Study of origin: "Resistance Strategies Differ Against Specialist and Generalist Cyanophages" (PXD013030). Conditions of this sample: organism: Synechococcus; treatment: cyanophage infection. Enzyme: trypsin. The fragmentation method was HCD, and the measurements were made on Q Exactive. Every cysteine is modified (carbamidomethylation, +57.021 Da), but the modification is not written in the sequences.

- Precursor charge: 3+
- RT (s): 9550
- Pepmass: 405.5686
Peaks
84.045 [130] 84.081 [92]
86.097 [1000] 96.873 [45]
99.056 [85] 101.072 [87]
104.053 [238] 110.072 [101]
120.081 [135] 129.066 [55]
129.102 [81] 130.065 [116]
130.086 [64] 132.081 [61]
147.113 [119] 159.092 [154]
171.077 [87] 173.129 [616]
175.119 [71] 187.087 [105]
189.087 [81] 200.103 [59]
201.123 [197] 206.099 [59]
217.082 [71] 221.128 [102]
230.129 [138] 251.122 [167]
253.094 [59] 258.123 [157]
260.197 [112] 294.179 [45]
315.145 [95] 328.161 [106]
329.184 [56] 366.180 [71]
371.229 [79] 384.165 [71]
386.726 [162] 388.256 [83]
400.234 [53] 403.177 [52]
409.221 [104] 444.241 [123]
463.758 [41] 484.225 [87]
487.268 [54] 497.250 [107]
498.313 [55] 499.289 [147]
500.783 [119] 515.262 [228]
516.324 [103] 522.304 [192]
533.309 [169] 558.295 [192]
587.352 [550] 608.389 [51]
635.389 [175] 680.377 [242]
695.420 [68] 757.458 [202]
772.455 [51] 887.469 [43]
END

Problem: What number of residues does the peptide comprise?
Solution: Number of residues: 11.

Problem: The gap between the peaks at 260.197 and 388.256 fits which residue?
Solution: That is a gap of 128.059, so it matches glutamine (Q) (residue mass 128.059).

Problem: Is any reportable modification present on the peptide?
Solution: Nope.

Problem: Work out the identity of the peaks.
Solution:
147.113	y1 +K
260.197	y2 +L
388.256	y3 +Q
587.352	y5 +AQ
294.179	y5 2+
757.458	y7 +GI
201.123	b2 +SI
515.262	b5 +AWG
129.102	y1-H2O
130.086	y1-NH3
371.229	y3-NH3
499.289	y4-NH3
463.758	y8-NH3 2+
497.250	b5-H2O
173.129	a2
487.268	a5
200.103	int AQ
230.129	int AW-CO
258.123	int AW
315.145	int AWG
328.161	int AQQ
84.045	immonium Q-NH3
84.081	immonium K-NH3
86.097	immonium L/I
101.072	immonium Q
159.092	immonium W

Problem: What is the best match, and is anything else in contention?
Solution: {"SIAWGIAQQLK": 0.99}

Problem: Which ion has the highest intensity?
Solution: mz=86.097; ion=immonium L/I; description=the immonium ion of leucine or isoleucine

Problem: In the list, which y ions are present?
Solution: y1, y2, y3, y5 and y7.

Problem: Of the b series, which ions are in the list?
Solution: b2 and b5.

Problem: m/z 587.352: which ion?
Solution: For m/z 587.352, the assignment is y5: the last 5 residues (AQQLK), charge 1+.